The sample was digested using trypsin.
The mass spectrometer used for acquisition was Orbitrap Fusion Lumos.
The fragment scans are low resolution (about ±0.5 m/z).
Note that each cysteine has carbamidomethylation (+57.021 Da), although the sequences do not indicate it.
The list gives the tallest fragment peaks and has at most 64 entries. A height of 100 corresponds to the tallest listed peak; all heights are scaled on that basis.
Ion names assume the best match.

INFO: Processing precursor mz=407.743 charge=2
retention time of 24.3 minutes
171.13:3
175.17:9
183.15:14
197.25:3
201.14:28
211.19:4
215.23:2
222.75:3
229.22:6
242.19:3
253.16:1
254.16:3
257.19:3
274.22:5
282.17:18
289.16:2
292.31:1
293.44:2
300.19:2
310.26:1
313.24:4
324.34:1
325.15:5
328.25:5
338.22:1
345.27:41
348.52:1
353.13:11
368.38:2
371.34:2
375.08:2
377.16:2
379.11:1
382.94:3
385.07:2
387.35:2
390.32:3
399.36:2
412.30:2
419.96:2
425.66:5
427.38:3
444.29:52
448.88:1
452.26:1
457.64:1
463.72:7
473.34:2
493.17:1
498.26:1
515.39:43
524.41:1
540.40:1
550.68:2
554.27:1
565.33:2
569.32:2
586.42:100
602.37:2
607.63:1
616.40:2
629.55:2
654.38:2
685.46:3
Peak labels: 586.42 is y(6), 444.29 is y(4), 515.39 is y(5), 345.27 is y(3), 201.14 is a(2), 282.17 is b(3)-H2O, 353.13 is b(4)-H2O, 175.17 is y(1), 229.22 is b(2), 328.25 is y(3)-NH3, 274.22 is y(2), 211.19 is b(2)-H2O, 222.75 is y(4)²⁺, 257.19 is y(2)-NH3, 685.46 is y(7), 427.38 is y(4)-NH3, 300.19 is b(3)
Call: EVAAVAVR
Match probability: 99%
Monoisotopic mass: 813.4709 Da
Matched intensity: 75%
Bonds covered: 7 of 7
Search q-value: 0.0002